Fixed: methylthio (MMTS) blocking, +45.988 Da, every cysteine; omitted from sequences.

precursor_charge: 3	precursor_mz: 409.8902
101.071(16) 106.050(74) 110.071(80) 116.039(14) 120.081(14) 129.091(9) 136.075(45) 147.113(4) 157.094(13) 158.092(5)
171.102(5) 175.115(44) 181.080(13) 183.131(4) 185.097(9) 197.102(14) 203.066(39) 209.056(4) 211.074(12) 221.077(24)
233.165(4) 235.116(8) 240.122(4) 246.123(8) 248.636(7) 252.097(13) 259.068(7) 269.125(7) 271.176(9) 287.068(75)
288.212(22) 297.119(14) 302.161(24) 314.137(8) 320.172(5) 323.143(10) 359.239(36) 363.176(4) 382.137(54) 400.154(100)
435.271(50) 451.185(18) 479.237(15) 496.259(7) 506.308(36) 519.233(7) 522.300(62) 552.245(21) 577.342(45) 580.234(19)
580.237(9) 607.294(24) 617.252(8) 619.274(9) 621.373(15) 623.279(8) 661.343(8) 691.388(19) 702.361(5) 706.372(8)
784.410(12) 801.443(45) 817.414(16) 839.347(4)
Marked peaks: 359.239 (y3), 522.300 (y4), 621.373 (y5), 479.237 (b6), 240.122 (b6++), 607.294 (b7), 706.372 (b8), 158.092 (y1-NH3), 271.176 (y2-NH3), 101.071 (imm. Q), 110.071 (imm. H), 136.075 (imm. Y)
ID: GGGHVAQVYAIR
Est. probability: 90%
Mods: none
Chemical formula: C54H86N18O15
Cleavages seen: 4 of 11
Precursor neutral mass: 1226.649 Da

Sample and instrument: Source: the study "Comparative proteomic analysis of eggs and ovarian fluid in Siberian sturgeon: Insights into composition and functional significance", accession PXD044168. The analysed material came from Acipenser baerii. Egg proteins extracted in urea/CHAPS lysis buffer; FASP digestion with TCEP/MMTS and trypsin; Evosep One 88 min gradient on C18 AQ column; Orbitrap Exploris 480 data-dependent acquisition, top 40, HCD NCE 30%. The proteins were cleaved with trypsin. The measurements were made on Orbitrap Exploris 480.